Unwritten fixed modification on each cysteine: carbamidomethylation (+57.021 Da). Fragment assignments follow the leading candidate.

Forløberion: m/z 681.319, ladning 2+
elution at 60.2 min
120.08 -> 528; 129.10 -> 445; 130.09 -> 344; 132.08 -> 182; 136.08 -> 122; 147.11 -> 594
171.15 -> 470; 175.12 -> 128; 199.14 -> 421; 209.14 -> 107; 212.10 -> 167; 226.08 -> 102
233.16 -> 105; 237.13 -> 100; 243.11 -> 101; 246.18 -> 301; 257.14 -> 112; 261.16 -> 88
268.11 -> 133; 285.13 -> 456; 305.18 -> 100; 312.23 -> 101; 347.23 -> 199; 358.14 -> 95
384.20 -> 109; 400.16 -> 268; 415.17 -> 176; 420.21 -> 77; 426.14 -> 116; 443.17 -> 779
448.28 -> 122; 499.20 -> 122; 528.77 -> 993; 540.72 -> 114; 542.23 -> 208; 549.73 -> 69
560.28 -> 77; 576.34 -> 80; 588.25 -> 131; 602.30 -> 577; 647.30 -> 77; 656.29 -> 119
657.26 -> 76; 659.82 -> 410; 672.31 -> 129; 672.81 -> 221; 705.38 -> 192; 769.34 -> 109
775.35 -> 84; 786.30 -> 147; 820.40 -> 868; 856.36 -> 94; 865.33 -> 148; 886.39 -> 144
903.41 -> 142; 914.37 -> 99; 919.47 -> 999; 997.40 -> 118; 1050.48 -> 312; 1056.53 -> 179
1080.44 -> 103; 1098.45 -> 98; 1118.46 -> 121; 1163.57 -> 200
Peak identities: imm. F = 120.08; y1-H2O = 129.10; y1-NH3 = 130.09; y1 = 147.11; internal HV-CO = 209.14; internal HV = 237.13; y2 = 246.18; internal FH-CO = 257.14; internal FH = 285.13; y3 = 347.23; internal FHV = 384.20; a3 = 415.17; b3 = 443.17; y4 = 448.28; b8-H2O++ = 499.20; y9++ = 528.77; b4 = 542.23; b9-H2O++ = 549.73; y5 = 576.34; y10++ = 602.30; b5 = 657.26; precursor-H2O++ = 672.31; precursor-NH3++ = 672.81; y6 = 705.38; b6 = 786.30; y7 = 820.40; b7 = 914.37; y8 = 919.47; b8-H2O = 997.40; y9 = 1056.53; b9-H2O = 1098.45
Interpretation: (carb)-DFHVDEQTTVK
Confidence: probable
Modifications: carbamylation on the N-terminus; Elemental formula: C58H88N16O22; Monoisotopic mass: 1360.6259 Da; Intensity explained: 65%; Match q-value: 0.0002; Source protein: Alpha-1-antiproteinase (SERPINA1, P34955); Protein positions: 229-239

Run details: Material from Homo sapiens was analysed. The sample: strain: LX-2; material: hepatic stellate cells (live-cell labeling); comparison: 10 µM DP-PT probe versus no-probe control. The protease here was trypsin. How were the spectra acquired? On Q Exactive, using HCD.